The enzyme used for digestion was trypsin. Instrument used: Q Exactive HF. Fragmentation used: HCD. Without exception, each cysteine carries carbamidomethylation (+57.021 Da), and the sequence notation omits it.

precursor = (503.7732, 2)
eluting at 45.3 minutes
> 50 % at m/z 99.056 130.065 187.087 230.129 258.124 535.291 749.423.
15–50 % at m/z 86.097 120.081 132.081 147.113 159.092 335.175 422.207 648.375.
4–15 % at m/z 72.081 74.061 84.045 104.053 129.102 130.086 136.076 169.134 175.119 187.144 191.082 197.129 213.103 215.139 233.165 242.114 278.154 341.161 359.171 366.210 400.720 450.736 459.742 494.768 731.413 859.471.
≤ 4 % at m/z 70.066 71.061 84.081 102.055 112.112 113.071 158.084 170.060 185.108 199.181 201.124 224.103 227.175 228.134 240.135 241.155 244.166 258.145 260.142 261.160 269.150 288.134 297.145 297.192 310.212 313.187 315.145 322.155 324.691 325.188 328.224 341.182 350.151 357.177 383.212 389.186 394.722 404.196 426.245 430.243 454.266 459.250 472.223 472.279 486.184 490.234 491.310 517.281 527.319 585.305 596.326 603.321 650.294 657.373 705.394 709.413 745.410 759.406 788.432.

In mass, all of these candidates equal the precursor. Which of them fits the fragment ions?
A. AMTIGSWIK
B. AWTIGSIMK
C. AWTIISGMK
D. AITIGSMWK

C fits best. Looking at matched b and y ions, we get 1 for A, 8 for B, 10 for C and 1 for D.

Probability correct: 99%
Assignments: 147.113 (y1), 278.154 (y2), 335.175 (y3), 422.207 (y4), 535.291 (y5), 648.375 (y6), 324.691 (y6++), 749.423 (y7), 258.124 (b2), 359.171 (b3), 129.102 (y1-H2O), 130.086 (y1-NH3), 260.142 (y2-H2O), 404.196 (y4-H2O), 517.281 (y5-H2O), 731.413 (y7-H2O), 366.210 (y7-H2O++), 459.250 (y8-H2O++), 459.742 (y8-NH3++), 341.161 (b3-H2O), 230.129 (a2), 494.768 (precursor-H2O++), 187.144 (int(TI-CO)), 197.129 (int(TI-H2O)), 199.181 (int(II-CO)), 201.124 (int(IS)), 215.139 (int(TI)), 227.175 (int(II)), 240.135 (int(ISG-H2O)), 258.145 (int(ISG)), 288.134 (int(WT)), 310.212 (int(TII-H2O)), 328.224 (int(TII)), 389.186 (int(ISGM)), 74.061 (immonium T), 84.081 (immonium K-NH3), 86.097 (immonium L/I), 104.053 (immonium M), 159.092 (immonium W)